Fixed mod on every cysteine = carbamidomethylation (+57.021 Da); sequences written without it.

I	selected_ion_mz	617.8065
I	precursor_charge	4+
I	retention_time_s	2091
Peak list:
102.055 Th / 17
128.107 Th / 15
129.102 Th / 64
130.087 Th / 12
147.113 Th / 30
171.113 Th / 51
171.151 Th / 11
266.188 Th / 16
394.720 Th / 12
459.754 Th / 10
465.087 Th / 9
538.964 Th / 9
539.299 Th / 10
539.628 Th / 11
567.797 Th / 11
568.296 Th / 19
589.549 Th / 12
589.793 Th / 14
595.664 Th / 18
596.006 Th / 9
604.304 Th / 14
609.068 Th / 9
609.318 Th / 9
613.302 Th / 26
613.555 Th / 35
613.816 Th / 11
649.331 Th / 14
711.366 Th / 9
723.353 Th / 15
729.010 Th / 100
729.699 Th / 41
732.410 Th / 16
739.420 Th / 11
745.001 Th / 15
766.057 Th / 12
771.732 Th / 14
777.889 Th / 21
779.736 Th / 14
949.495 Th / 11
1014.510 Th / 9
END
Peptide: [+42.0106]-LKGTEDEVEKYSESVKEAQEK
Confidence in the match: 0.90
Other contenders: none
Modified residues: acetylation on the N-terminus; Molecular formula: C105H170N26O42; Error: +0.1 ppm; Share of listed intensity explained: 54%; Bond coverage: 6 of 20; Observed mass: 2467.197 Da
Interpreted peaks:
- 102.055: immonium E
- 128.107: a1
- 129.102: y1-18
- 130.087: y1-17
- 147.113: y1
- 171.113: b3(2+)
- 266.188: b2-18
- 459.754: y8(2+)
- 604.304: y5
- 613.302: prec-18(4+)
- 613.555: prec-17(4+)
- 729.010: y19(3+)
- 777.889: y13(2+)

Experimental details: The material is from Homo sapiens. The study builds a mass spectrometry based draft of the human proteome from many human tissues, body fluids and cell lines, with the aim of detecting as many proteins as possible, including 'missing proteins'. These runs appear to be the adopted collection in which each sample was split into about 24 fractions, each measured separately. The digestion used trypsin. The fragments were produced by HCD.